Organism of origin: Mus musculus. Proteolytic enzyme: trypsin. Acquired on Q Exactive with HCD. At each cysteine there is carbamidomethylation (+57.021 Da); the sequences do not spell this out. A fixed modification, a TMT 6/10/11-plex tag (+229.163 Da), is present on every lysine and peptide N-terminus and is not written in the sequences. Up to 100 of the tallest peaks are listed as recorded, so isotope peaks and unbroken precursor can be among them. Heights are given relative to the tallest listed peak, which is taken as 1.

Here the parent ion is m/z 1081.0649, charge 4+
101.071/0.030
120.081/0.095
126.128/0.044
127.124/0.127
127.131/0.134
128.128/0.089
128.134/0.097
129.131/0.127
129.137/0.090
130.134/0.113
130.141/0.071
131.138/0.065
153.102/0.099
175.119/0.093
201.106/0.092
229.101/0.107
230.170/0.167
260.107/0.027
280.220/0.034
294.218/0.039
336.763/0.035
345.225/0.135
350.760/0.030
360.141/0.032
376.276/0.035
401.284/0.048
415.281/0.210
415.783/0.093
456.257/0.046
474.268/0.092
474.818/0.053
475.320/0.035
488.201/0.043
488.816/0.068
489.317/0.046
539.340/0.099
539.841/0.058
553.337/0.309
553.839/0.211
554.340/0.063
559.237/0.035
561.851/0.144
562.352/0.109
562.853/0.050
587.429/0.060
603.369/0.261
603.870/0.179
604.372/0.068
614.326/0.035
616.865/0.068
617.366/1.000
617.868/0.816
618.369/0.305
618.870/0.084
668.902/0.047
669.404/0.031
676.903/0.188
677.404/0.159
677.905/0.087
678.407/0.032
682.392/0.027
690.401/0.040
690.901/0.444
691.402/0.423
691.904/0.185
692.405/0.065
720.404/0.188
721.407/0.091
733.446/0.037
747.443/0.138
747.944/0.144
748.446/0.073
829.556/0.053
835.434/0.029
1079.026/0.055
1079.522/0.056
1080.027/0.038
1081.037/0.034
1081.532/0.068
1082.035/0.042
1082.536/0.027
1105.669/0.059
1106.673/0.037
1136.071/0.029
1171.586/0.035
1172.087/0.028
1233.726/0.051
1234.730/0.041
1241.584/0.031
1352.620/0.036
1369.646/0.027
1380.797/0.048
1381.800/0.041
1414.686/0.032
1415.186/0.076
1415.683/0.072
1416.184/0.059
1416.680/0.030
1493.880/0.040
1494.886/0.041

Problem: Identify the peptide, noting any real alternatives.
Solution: KIEFEQFLPMMQAISNNKDQGGYEDFVEGLR (confident)

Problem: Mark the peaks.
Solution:
617.366,b6++
617.868,b6++ isotope
690.901,b7++
691.402,b7++ isotope
553.337,b5++
618.369,b6++ 2nd isotope
553.839,b5++ isotope
415.281,b3++
720.404,y6
691.904,b7++ 2nd isotope
230.170,cleaved tag
747.944,b8++ isotope
747.443,b8++
345.225,y3
127.131,tag reporter
127.124,tag reporter
129.131,tag reporter
130.134,tag reporter
229.101,internal PM
128.134,tag reporter
120.081,Imm-F
175.119,y1
415.783,b3++ isotope
474.268,y4
201.106,internal PM-CO
721.407,y6 isotope
129.137,tag reporter
128.128,tag reporter
618.870,b6++ 3rd isotope
1415.186,y23++ isotope
748.446,b8++ 2nd isotope
1415.683,y23++ 2nd isotope
130.141,tag reporter
488.816,b4++
131.138,tag reporter
692.405,b7++ 3rd isotope
554.340,b5++ 2nd isotope
587.429,b1
1416.184,y23++ 3rd isotope
1105.669,b5
1079.522,y17++ isotope
1079.026,y17++
829.556,b3
1233.726,b6
1380.797,b7
456.257,y4-H2O
489.317,b4++ isotope
126.128,tag reporter
488.201,internal PMMQ
1381.800,b7 isotope
1494.886,b8 isotope
1234.730,b6 isotope
1493.880,b8
294.218,b1++
1080.027,y17++ 2nd isotope
1106.673,b5 isotope
1352.620,y12-NH3
559.237,internal PMMQA
1414.686,y23++
360.141,internal PMM
1241.584,y11
350.760,b2++
101.071,Imm-Q
835.434,y7
682.392,b7-NH3++
1369.646,y12
260.107,internal MQ

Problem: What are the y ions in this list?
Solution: y1, y3, y4, y6, y7, y11, y12, y17 and y23.

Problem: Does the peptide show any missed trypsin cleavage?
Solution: 2 (after K1 and K18).